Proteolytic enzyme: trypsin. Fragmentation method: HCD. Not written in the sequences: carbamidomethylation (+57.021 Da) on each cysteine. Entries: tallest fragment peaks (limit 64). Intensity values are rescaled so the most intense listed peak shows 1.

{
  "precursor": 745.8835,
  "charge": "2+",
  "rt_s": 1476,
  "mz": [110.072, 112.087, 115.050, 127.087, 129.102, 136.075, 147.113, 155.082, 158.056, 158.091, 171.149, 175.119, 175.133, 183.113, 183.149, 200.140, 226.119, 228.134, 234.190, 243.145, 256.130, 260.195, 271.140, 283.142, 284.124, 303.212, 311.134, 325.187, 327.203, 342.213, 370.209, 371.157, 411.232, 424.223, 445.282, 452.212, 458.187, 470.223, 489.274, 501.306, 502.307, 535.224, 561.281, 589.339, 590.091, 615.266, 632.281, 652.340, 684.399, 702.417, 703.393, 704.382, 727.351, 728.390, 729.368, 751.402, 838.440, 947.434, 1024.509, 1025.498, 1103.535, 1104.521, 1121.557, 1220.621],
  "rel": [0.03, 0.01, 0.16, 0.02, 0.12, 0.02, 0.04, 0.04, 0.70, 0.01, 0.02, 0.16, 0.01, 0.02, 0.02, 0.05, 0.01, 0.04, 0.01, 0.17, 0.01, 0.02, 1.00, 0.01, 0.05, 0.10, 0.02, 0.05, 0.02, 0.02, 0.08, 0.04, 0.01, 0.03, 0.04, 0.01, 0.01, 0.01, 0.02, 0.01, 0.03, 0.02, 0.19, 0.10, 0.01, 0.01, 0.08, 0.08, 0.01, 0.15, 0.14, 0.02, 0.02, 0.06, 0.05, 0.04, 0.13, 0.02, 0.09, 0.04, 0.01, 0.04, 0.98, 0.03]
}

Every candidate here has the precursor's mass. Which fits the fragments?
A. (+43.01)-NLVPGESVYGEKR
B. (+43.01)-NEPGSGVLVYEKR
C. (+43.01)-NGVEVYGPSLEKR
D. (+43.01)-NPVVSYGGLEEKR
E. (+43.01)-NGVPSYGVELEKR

Answer: A ((+43.01)-NLVPGESVYGEKR). Counting the matched b and y ions gives 13 for A, 3 for B, 3 for C, 3 for D and 3 for E.

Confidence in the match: 99%
Peak identities: 112.087 (imm. R-NH3); 127.087 (internal-PG-CO); 136.075 (imm. Y); 155.082 (internal-PG); 158.056 (b1); 158.091 (y1-NH3); 175.119 (y1); 243.145 (a2); 271.140 (b2); 284.124 (internal-PGE); 303.212 (y2); 342.213 (a3); 370.209 (b3); 371.157 (internal-PGES); 470.223 (internal-PGESV); 489.274 (y4); 561.281 (y10^2+); 652.340 (y5); 751.402 (y6); 838.440 (y7); 1024.509 (y9); 1103.535 (y10-H2O); 1104.521 (y10-NH3); 1121.557 (y10); 1220.621 (y11)